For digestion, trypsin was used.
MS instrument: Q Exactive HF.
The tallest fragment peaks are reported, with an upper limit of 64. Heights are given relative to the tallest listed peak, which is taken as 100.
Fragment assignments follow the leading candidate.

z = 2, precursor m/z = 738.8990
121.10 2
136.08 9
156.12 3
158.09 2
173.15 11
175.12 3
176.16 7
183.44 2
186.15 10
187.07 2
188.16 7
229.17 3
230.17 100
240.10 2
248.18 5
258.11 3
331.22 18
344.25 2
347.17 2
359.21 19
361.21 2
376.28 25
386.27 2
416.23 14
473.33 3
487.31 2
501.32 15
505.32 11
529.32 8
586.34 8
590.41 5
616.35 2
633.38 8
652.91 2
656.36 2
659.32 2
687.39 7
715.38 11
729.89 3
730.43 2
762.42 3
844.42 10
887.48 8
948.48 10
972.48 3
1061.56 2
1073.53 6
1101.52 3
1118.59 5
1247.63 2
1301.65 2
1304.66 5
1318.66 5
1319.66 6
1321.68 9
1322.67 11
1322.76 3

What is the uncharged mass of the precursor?
By the relation M = (m/z − 1.00728) × 2, M is 1475.783 Da.

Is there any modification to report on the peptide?
Yes. On the peptide: a TMT 6/10/11-plex tag on the N-terminus and a TMT 6/10/11-plex tag on K9.

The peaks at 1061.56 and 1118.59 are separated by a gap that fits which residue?
A difference of 57.03 is observed; it matches glycine (G), residue mass 57.02.

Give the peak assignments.
187.07: internal GE; 230.17: cleaved tag; 240.10: internal EQ-H2O; 258.11: internal EQ; 331.22: a1; 359.21: b1; 376.28: y1; 416.23: b2; 487.31: y2-H2O; 501.32: a3; 505.32: y2; 529.32: b3; 586.34: b4; 616.35: y3-NH3; 633.38: y3; 687.39: a5; 715.38: b5; 729.89: precursor-H2O++; 762.42: y4; 844.42: b6; 948.48: y6; 972.48: b7; 1061.56: y7; 1073.53: a8; 1101.52: b8; 1118.59: y8

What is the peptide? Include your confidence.
(+229.16)-EGLGEEQEK(+229.16) 0.99

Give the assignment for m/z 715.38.
Peak m/z 715.38 -> b5: the first 5 residues (EGLGE), charge 1+.

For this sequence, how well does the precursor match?
theoretical_mz=738.9009; error=-2.6 ppm.

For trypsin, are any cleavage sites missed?
It has none.